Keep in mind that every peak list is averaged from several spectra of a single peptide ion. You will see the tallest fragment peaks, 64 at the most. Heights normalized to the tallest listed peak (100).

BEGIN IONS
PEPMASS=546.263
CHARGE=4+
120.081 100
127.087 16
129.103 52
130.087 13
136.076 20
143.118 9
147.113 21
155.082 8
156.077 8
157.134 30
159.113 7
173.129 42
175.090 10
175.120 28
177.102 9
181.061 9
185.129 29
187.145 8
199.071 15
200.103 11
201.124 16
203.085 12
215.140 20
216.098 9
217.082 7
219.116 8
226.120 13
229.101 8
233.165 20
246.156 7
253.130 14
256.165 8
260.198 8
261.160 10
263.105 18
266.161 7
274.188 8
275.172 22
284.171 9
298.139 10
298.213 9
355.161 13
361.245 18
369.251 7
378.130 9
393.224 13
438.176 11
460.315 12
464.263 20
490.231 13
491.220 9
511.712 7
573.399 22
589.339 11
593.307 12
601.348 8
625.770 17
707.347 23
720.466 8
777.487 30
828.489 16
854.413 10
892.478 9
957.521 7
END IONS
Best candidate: RFM(ox)DDHGFLDIETPMLTK
Estimated probability: 0.90
Monoisotopic mass: 2181.0235 Da
Bonds covered: 6 of 17
Species: Escherichia coli
Assignments: F immonium (120.081), y1-18 (129.103), y1-17 (130.087), y1 (147.113), y3 (361.245), b7(2+) (438.176), b8(2+) (511.712), y5 (589.339), b10(2+) (625.770)

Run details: Derived from Escherichia coli. Which fragmentation method? HCD.